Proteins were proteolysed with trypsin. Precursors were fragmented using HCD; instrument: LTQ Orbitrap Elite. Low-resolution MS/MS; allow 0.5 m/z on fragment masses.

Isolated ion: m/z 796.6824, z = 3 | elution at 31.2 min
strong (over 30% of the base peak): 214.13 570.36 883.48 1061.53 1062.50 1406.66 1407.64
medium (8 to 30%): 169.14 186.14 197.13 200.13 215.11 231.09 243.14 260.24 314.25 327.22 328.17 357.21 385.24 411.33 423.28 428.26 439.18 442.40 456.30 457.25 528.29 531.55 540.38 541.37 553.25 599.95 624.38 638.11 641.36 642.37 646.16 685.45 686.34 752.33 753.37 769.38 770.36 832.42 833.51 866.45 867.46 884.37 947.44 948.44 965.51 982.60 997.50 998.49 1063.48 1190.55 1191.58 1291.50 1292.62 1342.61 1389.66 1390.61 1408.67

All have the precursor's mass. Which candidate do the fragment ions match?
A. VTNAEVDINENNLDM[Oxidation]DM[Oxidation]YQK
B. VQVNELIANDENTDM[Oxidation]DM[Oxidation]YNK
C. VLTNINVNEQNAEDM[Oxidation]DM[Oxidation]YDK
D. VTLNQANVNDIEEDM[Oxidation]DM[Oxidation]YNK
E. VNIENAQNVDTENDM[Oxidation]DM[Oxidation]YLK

It's E: VNIENAQNVDTENDM[Oxidation]DM[Oxidation]YLK. The b and y ions that match come to 0 for A, 8 for B, 5 for C, 5 for D and 20 for E.

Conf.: 99%
Identified fragments: 260.24 -> y2+ | 423.28 -> y3+ | 685.45 -> y5+ | 832.42 -> y6+ | 947.44 -> y7+ | 1061.53 -> y8+ | 1190.55 -> y9+ | 1291.50 -> y10+ | 1406.66 -> y11+ | 214.13 -> b2+ | 327.22 -> b3+ | 456.30 -> b4+ | 641.36 -> b6+ | 769.38 -> b7+ | 883.48 -> b8+ | 982.60 -> b9+ | 599.95 -> b11++ | 197.13 -> b2-NH3+ | 624.38 -> b6-NH3+ | 866.45 -> b8-NH3+ | 965.51 -> b9-NH3+ | 540.38 -> b10-H2O++ | 186.14 -> a2+ | 553.25 -> b5-NH3+ or y4-NH3+ | 570.36 -> y4+ or b5+ | 770.36 -> b7+ M+1 | 867.46 -> b8-NH3+ M+1 | 884.37 -> b8+ M+1 | 1062.50 -> y8+ M+1 | 1191.58 -> y9+ M+1 | 1292.62 -> y10+ M+1 | 1407.64 -> y11+ M+1